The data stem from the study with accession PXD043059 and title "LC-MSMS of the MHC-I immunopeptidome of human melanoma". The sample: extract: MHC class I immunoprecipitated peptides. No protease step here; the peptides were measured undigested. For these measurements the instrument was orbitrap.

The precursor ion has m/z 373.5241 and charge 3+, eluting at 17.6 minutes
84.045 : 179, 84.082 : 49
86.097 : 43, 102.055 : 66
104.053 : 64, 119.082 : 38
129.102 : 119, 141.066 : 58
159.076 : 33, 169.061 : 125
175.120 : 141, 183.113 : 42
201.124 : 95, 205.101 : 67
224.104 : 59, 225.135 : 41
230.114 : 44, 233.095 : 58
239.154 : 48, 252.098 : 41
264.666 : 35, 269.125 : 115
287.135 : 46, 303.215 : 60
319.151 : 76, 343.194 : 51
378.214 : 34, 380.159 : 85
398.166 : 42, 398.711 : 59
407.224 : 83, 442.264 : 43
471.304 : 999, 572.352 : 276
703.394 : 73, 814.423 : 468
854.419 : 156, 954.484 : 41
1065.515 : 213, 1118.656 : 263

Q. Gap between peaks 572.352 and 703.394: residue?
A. The difference is 131.042, which corresponds to methionine (M), residue mass 131.040.

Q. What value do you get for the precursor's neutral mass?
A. The neutral mass is 1117.550 Da, from (m/z − 1.00728) × 3.

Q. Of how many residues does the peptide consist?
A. The peptide has 10 residues.

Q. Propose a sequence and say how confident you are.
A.
1. EGTQMTPAKR (90%)

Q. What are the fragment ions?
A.
y4 471.304
y7-NH3 814.423
y5 572.352
imm E-H2O 84.045
y1 175.120
b2-H2O 169.061
GTQ-H2O internal 269.125
y7-H2O^2 407.224
y6 703.394
MT-CO internal 205.101
a1 102.055
imm M 104.053
y2 303.215
MT internal 233.095
y6-H2O^2 343.194
imm K-NH3 84.082
GTQ internal 287.135
TQ internal 230.114
b4-H2O 398.166
a2 159.076

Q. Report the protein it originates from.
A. General transcription factor 3C polypeptide 1 (GTF3C1, Q12789), residues 1876 to 1885.

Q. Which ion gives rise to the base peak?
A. That peak, m/z 471.304, is y4: the last 4 residues (PAKR), charge 1+.

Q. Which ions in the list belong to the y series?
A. y1, y2, y4, y5 and y6.